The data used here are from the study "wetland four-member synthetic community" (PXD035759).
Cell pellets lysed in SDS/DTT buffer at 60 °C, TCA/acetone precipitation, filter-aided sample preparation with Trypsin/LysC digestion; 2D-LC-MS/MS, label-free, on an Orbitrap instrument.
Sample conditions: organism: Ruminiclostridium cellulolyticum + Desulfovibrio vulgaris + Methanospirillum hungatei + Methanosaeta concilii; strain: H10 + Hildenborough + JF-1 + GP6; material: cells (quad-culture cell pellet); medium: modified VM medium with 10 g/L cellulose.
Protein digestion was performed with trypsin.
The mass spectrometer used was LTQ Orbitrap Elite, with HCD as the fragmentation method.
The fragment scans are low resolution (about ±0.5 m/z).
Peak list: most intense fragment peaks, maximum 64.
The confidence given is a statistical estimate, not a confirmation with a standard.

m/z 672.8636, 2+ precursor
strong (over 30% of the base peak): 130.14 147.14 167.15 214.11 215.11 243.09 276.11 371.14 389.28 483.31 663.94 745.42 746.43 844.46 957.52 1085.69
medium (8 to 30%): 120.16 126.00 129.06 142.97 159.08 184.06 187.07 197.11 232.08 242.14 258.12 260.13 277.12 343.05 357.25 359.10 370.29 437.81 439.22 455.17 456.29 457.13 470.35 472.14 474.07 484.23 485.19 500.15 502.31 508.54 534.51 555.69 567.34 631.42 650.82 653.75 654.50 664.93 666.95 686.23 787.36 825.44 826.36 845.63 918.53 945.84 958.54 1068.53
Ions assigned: 129.06 -> y1-H2O+ | 130.14 -> y1-NH3+ | 147.14 -> y1+ | 232.08 -> a2+ | 242.14 -> b2-H2O+ | 243.09 -> b2-NH3+ | 258.12 -> y2-H2O+ | 260.13 -> b2+ | 276.11 -> y2+ | 371.14 -> b3-NH3+ | 389.28 -> y3+ | 483.31 -> b4-H2O+ | 502.31 -> y4+ | 631.42 -> y5+ | 663.94 -> parent-H2O++ | 745.42 -> y6+ | 825.44 -> b7-H2O+ | 826.36 -> b7-NH3+ | 844.46 -> y7+ | 845.63 -> y7+ iso1 | 957.52 -> y8+ | 958.54 -> y8+ iso1 | 1085.69 -> y9+
ID: QMQLVNELLEK
Match confidence: confident
Modified residues: none
Elemental formula: C58H101N15O19S
Error: +0.6 ppm
Matched intensity: 51%
Backbone bonds with an ion: 9 of 10
Protein: Pyruvate:ferredoxin oxidoreductase (Ccel_1164, B8I021)
Location: 945-955
Protein's organism: Ruminiclostridium cellulolyticum
Precursor neutral mass: 1343.713 Da
Residues whose order the peaks leave open: Q1-M2